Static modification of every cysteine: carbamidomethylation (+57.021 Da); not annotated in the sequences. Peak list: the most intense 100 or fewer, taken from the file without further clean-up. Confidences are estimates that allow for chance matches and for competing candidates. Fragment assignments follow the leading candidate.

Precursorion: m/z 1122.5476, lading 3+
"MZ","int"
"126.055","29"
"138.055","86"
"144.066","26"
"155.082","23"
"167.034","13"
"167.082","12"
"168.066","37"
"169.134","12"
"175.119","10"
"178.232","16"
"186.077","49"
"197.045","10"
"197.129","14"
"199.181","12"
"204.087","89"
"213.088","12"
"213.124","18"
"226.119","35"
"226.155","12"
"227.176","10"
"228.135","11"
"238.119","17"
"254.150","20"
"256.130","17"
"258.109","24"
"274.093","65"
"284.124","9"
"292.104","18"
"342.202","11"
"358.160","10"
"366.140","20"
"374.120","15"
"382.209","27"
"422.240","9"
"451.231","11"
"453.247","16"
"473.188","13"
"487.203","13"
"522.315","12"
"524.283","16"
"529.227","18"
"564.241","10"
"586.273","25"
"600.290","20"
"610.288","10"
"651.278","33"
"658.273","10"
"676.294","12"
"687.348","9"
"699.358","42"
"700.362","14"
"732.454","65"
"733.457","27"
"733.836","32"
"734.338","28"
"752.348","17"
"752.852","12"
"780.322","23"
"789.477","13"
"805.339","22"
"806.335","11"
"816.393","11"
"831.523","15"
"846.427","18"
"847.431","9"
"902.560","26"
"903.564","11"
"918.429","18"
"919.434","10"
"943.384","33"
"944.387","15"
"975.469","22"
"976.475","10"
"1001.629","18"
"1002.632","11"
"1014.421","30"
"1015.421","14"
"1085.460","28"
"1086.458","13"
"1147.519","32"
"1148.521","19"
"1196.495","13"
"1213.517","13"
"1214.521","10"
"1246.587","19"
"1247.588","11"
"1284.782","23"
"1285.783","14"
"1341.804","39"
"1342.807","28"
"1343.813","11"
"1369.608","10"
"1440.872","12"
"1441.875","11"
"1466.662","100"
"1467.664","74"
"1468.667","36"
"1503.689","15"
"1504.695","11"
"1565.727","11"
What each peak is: 1466.66 = y13 | 1467.66 = y13 isotope | 699.36 = b6 | 1468.67 = y13 2nd isotope | 943.38 = y7 | 651.28 = y5 | 1147.52 = b10 | 733.84 = y13++ | 1014.42 = y8 | 734.34 = y13++ isotope | 1085.46 = y9 | 382.21 = internal-PGVQ | 780.32 = y6 | 975.47 = b8 | 600.29 = b5 | 254.15 = internal-VPG | 1246.59 = b11 | 1148.52 = b10 isotope | 846.43 = b7 | 453.25 = internal-PGVQA | 524.28 = internal-PGVQAA | 374.12 = internal-DEE | 1503.69 = b13 | 944.39 = y7 isotope | 700.36 = b6 isotope | 1015.42 = y8 isotope | 1086.46 = y9 isotope | 1213.52 = y10 | 1196.50 = y10-NH3 | 487.20 = internal-LDEE | 473.19 = internal-DEEV | 199.18 = a2 | 1504.70 = b13 isotope | 1565.73 = y14 | 342.20 = b3 | 1247.59 = b11 isotope | 1369.61 = y12 | 227.18 = b2 | 976.48 = b8 isotope | 564.24 = y4 | 358.16 = internal-LDE | 1214.52 = y10 isotope | 847.43 = b7 isotope
Top hit: ILDEEVFEGDVQELAIVPGVQAAYESCEQK (prob. 99%)
Modifications: only the fixed ones | Theoretical neutral mass: 3364.6021 Da | Precursor error: +5.6 ppm | Explained intensity: 43% | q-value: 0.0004 | From protein: Collagen alpha-2(XI) chain (COL11A2, P13942) | Taxon: Homo sapiens | Order not shown by the fragments: G9-D10, Q12-E13, L14-I16, G19-V20, C27-K30

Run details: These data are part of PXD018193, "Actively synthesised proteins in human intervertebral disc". The sample comes from Homo sapiens. Sample conditions: material: annulus fibrosus; clinical group: adolescent idiopathic scoliosis (young, non-degenerated); treatment: ex vivo explant culture with heavy arginine and lysine in hypoxia (1% oxygen); time: 7 days; medium: arginine- and lysine-free alpha-MEM with 10% dialysed FBS, Arg6 and Lys4. Peptides were produced with trypsin as the protease. Fragment spectra were generated by HCD and measured on Orbitrap Fusion Lumos.